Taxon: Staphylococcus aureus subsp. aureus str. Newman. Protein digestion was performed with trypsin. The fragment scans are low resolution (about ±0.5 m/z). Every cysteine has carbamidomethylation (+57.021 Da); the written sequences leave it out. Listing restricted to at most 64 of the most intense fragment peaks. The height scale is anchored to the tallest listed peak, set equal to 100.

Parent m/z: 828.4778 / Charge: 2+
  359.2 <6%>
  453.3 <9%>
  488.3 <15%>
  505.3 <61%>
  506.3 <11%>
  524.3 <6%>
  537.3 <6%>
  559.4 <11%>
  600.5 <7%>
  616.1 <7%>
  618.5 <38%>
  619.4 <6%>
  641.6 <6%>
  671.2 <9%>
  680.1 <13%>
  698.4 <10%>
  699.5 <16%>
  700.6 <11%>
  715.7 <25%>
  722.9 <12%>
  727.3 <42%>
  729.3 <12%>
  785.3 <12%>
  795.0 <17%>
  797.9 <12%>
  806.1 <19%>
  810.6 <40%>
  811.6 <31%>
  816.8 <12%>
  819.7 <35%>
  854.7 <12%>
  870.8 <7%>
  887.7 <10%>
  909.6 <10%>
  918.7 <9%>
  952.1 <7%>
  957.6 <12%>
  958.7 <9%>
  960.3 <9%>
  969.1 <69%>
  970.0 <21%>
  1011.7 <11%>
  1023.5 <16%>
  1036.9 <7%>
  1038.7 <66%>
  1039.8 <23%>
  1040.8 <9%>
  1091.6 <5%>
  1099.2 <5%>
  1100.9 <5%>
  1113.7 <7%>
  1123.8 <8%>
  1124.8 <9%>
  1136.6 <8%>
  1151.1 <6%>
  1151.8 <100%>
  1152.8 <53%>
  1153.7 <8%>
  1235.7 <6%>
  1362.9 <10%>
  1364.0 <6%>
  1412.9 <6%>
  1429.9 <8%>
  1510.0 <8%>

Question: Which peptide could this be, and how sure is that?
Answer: IIATGSRPIEIPNFK (0.99)

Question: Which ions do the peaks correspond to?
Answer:
y4-17 488.3
y4 505.3
y4 isotope 506.3
y5-18 600.5
y5 618.5
y5 isotope 619.4
y12^2+ 680.1
b7 699.5
y13^2+ 715.7
precursor-18^2+ 819.7
b9 909.6
y8 957.6
y8 isotope 958.7
b10 1038.7
b10 isotope 1039.8
y9 1113.7
b11 1151.8
b11 isotope 1152.8
b13 1362.9
b13 isotope 1364.0
y13-17 1412.9
y13 1429.9
b14 1510.0

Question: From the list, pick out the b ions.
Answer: b7, b9, b10, b11, b13 and b14.